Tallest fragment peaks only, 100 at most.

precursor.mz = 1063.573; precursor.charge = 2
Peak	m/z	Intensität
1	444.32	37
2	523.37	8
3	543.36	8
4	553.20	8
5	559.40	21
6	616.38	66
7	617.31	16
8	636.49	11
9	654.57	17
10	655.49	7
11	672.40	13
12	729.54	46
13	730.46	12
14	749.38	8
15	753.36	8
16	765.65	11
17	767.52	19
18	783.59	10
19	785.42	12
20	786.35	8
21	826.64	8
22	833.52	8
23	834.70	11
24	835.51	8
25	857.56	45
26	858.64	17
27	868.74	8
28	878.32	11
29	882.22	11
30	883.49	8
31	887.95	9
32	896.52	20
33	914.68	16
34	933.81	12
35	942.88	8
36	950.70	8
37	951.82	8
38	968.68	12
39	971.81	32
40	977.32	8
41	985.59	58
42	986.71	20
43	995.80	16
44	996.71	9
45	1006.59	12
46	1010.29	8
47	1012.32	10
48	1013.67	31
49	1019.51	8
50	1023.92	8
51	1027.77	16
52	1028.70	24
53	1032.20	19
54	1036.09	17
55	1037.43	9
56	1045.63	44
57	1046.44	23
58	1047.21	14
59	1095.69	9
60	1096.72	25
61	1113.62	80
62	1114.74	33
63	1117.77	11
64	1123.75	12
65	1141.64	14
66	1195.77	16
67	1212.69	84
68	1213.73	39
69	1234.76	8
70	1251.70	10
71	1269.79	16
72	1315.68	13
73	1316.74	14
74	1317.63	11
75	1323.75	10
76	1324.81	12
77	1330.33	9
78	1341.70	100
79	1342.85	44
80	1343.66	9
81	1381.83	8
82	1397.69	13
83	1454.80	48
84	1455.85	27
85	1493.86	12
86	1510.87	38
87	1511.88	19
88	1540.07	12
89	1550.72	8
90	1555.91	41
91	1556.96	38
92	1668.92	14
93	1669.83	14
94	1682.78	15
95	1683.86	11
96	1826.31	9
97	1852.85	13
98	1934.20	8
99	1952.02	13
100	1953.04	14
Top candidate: LEGSALTLEVQQQLGDGIVR
ID confidence: firm, 99%
Other candidates: none
Molecular formula: C91H156N26O32 | Calculated monoisotopic mass: 2125.1379 Da | Cleavages seen: 14 of 19 | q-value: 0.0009 | Neutral mass: 2125.131 Da
Peak labels: {"1341.70": "y12", "1212.69": "y11", "1113.62": "y10", "616.38": "y6", "985.59": "y9", "1454.80": "y13", "729.54": "y7", "857.56": "y8", "1342.85": "y12 13C", "1555.91": "y14", "1213.73": "y11 13C", "1510.87": "b14", "1556.96": "y14 13C", "444.32": "y4", "1114.74": "y10 13C", "1013.67": "b10", "1455.85": "y13 13C", "559.40": "y5", "986.71": "y9 13C", "896.52": "b9-18", "767.52": "b8-18", "1511.88": "b14 13C", "858.64": "y8 13C", "1269.79": "b12", "617.31": "y6 13C", "1682.78": "b16", "1953.04": "b19 13C", "1668.92": "y15", "1669.83": "y15 13C", "1141.64": "b11", "1952.02": "b19", "672.40": "b7", "1397.69": "b13", "785.42": "b8", "730.46": "y7 13C", "1493.86": "b14-17", "1683.86": "b16 13C", "1323.75": "y12-18", "1251.70": "b12-18", "543.36": "a6", "786.35": "b8 13C", "1550.72": "b15-17", "942.88": "y18^2", "1934.20": "b19-18"}

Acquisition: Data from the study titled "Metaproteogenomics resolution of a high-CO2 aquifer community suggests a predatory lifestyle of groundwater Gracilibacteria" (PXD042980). Proteins were subjected to digestion with trypsin. Fragment spectra were generated by CID and measured on LTQ Orbitrap Elite. Fragments were measured at unit resolution, so match them within 0.5 m/z.